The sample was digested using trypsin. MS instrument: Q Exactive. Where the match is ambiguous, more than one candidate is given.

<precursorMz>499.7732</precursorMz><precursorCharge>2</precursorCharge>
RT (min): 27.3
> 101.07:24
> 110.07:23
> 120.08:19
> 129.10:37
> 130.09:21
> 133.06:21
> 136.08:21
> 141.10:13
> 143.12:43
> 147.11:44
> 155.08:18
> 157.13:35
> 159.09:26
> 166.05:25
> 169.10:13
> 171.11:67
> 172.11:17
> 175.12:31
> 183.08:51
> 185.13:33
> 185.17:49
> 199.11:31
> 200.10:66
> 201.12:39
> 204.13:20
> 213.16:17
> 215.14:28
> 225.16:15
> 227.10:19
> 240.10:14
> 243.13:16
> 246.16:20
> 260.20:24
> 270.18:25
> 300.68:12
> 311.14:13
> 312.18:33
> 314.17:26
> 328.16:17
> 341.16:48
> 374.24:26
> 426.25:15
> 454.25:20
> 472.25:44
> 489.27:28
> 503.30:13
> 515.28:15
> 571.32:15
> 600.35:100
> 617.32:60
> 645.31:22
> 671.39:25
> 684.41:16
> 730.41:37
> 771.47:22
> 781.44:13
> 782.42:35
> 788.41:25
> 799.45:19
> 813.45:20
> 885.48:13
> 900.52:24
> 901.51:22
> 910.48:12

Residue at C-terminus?
Lysine, i.e. K.

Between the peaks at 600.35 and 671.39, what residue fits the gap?
With a residue mass of 71.04, alanine (A) matches the gap of 71.04.

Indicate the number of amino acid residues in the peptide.
Residues: 9.

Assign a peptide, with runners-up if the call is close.
AQQAPGWLK
Posterior probability: 99%

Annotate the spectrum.
imm. Q: 101.07
y1-H2O+: 129.10
y1-NH3+: 130.09
y1+: 147.11
imm. W: 159.09
a2+: 172.11
b2-NH3+: 183.08
b2+: 200.10
y2+: 260.20
y5++: 300.68
b3-NH3+: 311.14
b3+: 328.16
internal-PGW: 341.16
internal-PGWL: 454.25
y4+: 503.30
y5+: 600.35
y6+: 671.39
y7-NH3+: 782.42
y7+: 799.45
y8-NH3+: 910.48

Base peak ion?
Ion: y5+. m/z: 600.35. Corresponds to the last 5 residues (PGWLK), charge 1+.

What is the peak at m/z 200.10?
The identity of the m/z 200.10 peak is b2+: the first 2 residues (AQ), charge 1+.

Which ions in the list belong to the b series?
b2 and b3.